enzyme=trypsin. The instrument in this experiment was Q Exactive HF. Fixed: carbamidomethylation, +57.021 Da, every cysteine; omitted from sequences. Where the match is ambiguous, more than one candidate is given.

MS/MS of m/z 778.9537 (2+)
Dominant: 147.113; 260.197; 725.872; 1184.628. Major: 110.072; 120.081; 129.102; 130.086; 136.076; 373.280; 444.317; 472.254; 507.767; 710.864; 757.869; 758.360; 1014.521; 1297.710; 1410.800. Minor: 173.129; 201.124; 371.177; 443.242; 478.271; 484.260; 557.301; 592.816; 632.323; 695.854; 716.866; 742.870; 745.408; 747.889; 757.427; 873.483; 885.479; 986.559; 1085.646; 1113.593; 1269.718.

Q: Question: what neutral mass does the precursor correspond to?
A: Evaluating 2 × (m/z − 1.00728) gives 1555.893 Da.

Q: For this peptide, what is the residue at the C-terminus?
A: It is lysine (K).

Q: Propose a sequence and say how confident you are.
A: SRLDTLAQEVALLK [99%]

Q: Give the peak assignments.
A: y(1)-H2O (129.102) | y(1)-NH3 (130.086) | y(1) (147.113) | y(2) (260.197) | y(3) (373.280) | b(8)^2+ (443.242) | y(4) (444.317) | b(4) (472.254) | b(9)^2+ (507.767) | b(10)^2+ (557.301) | b(11)^2+ (592.816) | b(7) (757.427) | b(8) (885.479) | b(9) (1014.521) | y(10) (1085.646) | b(10) (1113.593) | b(11) (1184.628) | a(12) (1269.718) | b(12) (1297.710) | b(13) (1410.800)